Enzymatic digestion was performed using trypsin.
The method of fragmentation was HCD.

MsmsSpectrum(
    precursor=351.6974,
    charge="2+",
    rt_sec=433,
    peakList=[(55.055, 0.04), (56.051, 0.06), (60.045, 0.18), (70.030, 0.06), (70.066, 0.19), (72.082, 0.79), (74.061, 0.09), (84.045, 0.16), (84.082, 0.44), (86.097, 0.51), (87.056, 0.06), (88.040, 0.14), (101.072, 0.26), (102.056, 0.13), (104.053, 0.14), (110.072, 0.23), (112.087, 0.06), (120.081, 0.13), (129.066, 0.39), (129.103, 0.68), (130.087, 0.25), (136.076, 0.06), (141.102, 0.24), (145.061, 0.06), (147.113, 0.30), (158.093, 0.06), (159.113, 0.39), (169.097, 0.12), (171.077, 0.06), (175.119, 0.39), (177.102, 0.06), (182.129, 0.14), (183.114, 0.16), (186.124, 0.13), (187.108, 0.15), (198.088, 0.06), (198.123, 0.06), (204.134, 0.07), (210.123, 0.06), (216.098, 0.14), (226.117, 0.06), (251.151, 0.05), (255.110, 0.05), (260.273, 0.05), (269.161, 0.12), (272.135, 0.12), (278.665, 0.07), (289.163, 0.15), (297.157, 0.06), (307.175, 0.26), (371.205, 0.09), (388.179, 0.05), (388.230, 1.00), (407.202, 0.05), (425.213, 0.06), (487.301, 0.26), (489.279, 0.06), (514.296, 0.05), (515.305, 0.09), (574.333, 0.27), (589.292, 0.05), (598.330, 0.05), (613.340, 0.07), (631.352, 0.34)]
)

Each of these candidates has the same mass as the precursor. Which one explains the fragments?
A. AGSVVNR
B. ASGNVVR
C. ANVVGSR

A fits best. How many b and y ions does each candidate match? 8 for A, 4 for B and 2 for C.

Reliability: 99%
Fragment annotation:
60.045 → imm(S)
72.082 → imm(V)
87.056 → imm(N)
101.072 → a2
112.087 → imm(R-NH3)
129.066 → b2
145.061 → internal GS
158.093 → y1-NH3
159.113 → internal SV-CO
169.097 → internal SV-H2O
175.119 → y1
187.108 → internal SV
198.088 → b3-H2O
216.098 → b3
272.135 → y2-NH3
278.665 → y5-H2O++
289.163 → y2
297.157 → b4-H2O
307.175 → y6-H2O++
371.205 → y3-NH3
388.230 → y3
487.301 → y4
574.333 → y5
613.340 → y6-H2O
631.352 → y6